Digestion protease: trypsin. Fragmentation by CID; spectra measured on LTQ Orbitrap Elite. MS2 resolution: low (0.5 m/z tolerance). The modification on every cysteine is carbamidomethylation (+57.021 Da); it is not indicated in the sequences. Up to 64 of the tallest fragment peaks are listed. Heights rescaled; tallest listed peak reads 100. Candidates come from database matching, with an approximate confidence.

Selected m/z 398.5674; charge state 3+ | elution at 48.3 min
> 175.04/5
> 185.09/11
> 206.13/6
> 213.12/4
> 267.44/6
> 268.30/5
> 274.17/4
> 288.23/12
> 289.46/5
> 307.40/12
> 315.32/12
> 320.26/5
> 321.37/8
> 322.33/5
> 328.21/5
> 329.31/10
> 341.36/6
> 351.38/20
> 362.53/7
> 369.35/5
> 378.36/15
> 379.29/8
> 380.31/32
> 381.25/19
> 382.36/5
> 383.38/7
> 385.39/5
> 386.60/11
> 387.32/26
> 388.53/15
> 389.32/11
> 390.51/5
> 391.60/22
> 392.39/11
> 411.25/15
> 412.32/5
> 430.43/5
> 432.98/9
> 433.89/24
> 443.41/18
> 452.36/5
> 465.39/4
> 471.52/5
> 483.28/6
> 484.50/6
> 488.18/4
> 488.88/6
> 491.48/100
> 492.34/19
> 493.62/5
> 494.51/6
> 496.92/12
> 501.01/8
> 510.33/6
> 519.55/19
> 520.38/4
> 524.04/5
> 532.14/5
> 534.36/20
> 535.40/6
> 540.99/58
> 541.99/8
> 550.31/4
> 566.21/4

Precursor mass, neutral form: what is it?
1192.680 Da, from (m/z − 1.00728) × 3.

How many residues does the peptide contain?
9 amino acid residues.

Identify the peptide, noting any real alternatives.
LVDRWLHVR
Est. probability: 0.99
Close rivals: none

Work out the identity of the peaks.
y1 +R at 175.04, y2 +V at 274.17, y3 +H at 411.25, y6++ +RWL at 433.89, y7++ +D at 491.48, y8++ +V at 540.99, b2 +LV at 213.12, b3 +D at 328.21, a2 at 185.09, y3 M+1 at 412.32

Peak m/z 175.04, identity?
Peak m/z 175.04 -> y1: the last residue (R), charge 1+.

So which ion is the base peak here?
m/z 491.48 is due to y7++, that is, the last 7 residues (DRWLHVR), charge 2+.

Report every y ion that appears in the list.
y1, y2, y3, y6, y7 and y8.

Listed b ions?
b2 and b3.